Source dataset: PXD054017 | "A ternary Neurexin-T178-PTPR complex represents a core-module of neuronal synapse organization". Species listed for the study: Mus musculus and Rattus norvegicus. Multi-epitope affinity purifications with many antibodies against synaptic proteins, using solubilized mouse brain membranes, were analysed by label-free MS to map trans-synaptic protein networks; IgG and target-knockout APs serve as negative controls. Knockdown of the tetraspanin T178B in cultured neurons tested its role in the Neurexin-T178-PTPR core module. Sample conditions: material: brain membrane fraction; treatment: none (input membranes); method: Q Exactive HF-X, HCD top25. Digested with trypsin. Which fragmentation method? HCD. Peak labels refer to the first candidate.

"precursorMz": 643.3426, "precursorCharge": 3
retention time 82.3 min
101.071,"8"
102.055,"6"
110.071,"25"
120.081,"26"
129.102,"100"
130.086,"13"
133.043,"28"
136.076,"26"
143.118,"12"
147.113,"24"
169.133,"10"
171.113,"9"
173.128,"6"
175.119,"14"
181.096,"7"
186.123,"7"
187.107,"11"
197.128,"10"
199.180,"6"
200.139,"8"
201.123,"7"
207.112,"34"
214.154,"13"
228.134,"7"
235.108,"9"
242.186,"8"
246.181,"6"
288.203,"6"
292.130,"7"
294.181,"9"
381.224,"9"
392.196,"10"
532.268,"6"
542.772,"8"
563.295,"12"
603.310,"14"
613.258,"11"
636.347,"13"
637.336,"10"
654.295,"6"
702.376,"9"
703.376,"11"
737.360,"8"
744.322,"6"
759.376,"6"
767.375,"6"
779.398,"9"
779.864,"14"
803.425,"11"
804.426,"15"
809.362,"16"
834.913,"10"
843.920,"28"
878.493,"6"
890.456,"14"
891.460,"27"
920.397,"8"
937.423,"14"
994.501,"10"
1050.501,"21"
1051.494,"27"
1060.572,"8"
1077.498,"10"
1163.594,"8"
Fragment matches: y1 = 147.11, y4 = 392.20, y8 = 809.36, y9 = 937.42, y10 = 1050.50, y11 = 1163.59, y15^2+ = 779.40, y16^2+ = 843.92, b2 = 242.19, b17^2+ = 891.46, y1-18 = 129.10, y1-17 = 130.09, y9-17 = 920.40, y16-18^2+ = 834.91, b13-18^2+ = 703.38, precursor-18^3+ = 637.34, int. GLG = 228.13, immonium Q = 101.07, immonium E = 102.06, immonium H = 110.07, immonium C(cam) = 133.04, y10 M+1 = 1051.49
Candidate: LKEGISHLIQSC[+57.0215]GLGGMK
Confidence in the match: 90%
Other possibilities: none close
PTMs: carbamidomethylation on C12; Formula: C82H142N24O25S2; Matched intensity: 48%; Cleavages seen: 8 of 17
Probable second peptide in the scan: SFC[+57.0215]STVADEIR, charge 2, m/z 642.80; its peaks: y1 = 175.12, b2 = 235.11, y2 = 288.20, y4 = 532.27, y5 = 603.31, y6 = 702.38, y7 = 803.43, y8 = 890.46